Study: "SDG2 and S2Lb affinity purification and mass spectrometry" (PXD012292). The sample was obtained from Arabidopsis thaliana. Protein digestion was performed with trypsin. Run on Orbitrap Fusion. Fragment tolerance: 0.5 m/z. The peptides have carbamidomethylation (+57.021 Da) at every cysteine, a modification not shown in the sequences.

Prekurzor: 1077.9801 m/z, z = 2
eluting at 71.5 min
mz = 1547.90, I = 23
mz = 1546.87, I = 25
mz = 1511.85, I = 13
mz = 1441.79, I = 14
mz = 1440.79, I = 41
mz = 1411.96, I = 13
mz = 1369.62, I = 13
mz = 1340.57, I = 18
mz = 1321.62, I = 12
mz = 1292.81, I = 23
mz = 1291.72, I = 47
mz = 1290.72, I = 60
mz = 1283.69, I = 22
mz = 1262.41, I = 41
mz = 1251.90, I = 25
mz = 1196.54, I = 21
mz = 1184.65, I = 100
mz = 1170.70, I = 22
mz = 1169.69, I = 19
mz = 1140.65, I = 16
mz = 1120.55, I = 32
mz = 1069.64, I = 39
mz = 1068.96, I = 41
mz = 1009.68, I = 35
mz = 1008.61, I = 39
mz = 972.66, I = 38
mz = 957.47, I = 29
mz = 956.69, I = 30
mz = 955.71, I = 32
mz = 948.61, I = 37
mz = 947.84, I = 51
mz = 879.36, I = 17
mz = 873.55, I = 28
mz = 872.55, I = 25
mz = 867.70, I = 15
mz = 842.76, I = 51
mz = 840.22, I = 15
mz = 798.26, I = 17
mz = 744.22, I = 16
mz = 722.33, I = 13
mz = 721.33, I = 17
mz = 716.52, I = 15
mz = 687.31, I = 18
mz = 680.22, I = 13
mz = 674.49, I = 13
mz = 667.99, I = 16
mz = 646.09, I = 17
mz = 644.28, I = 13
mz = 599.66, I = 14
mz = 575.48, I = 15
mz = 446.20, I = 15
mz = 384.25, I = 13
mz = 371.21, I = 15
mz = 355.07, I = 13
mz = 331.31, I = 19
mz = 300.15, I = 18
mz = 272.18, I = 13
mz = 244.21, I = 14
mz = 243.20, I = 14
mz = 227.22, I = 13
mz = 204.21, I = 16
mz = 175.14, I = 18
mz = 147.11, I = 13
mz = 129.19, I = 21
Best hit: LEGAGSEAGTLW[+31.9898]DDGAFDGVR
How sure: 0.85
Mods: dioxidation on W12
Monoisotopic mass: 2153.9502 Da
Matched intensity: 22%
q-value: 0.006
Neutral mass: 2153.946 Da
Order taken from the database: L1-E2, G5-E7, G9-T10, W12-D14, G15-F17, G19-V20
Fragment annotation: 175.14 = y1; 243.20 = b2; 272.18 = a3; 300.15 = b3; 331.31 = y3; 371.21 = b4; 446.20 = y4; 644.28 = b7; 687.31 = a8; 721.33 = y7; 744.22 = a9; 873.55 = b10; 1068.96 = p-H2O(2+); 1169.69 = y10; 1440.79 = y13; 1441.79 = y13 M+1; 1511.85 = y14